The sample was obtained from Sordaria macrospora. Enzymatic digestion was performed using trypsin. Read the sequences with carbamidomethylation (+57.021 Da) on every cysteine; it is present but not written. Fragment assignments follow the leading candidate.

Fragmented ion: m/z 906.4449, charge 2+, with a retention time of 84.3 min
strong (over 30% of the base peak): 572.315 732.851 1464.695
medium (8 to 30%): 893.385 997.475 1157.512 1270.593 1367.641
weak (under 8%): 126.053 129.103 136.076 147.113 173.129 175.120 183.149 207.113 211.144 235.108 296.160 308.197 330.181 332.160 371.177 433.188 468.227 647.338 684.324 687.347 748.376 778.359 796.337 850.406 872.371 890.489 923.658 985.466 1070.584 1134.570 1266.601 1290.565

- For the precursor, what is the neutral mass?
  1810.875 Da; that is (m/z − 1.00728) times 2.

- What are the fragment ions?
  y1 +R 175.120; y6 572.315; y7 +D 687.347; y8 +Y 850.406; y9 +F 997.475; y10 +C 1157.512; y11 +L 1270.593; y12 +P 1367.641; y12 2+ 684.324; y13 +P 1464.695; y13 2+ 732.851; b2 +FS 235.108; b3-H2O 330.181; a2 207.113; IP-CO internal 183.149; IP internal 211.144; IPP internal 308.197; PLC internal 371.177; PPLC internal 468.227; PPLCFY internal 778.359; PLCFYD internal 796.337; immonium Y 136.076

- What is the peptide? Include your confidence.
  FSIPPLCFYDGPSGVR [99%]

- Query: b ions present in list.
  b2.

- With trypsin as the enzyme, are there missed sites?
  Count: 0.

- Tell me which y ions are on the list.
  y1, y6, y7, y8, y9, y10, y11, y12 and y13.